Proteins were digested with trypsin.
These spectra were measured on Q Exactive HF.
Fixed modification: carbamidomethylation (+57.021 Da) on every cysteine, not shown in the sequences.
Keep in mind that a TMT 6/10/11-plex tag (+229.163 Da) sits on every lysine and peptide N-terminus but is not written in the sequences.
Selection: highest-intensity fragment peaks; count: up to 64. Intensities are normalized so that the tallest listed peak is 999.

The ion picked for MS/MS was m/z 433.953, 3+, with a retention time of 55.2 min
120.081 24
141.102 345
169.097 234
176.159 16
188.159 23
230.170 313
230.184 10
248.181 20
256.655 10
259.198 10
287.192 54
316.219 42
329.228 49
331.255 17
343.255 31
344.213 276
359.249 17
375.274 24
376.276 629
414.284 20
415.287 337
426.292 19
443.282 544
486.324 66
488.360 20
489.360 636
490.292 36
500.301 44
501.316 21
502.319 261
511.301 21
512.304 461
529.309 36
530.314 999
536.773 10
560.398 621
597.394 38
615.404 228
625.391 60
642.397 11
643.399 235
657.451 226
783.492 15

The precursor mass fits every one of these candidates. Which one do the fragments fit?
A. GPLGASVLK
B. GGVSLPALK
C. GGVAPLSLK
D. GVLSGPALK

The answer is B.

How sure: 99%
Fragment ions: 141.102 -> int PA-CO | 169.097 -> int PA | 230.170 -> tag ion | 259.198 -> a1 | 287.192 -> b1 | 316.219 -> a2 | 329.228 -> y4++ | 344.213 -> b2 | 359.249 -> y1-NH3 | 376.276 -> y1 | 415.287 -> a3 | 443.282 -> b3 | 489.360 -> y2 | 502.319 -> a4 | 512.304 -> b4-H2O | 530.314 -> b4 | 560.398 -> y3 | 615.404 -> a5 | 625.391 -> b5-H2O | 643.399 -> b5 | 657.451 -> y4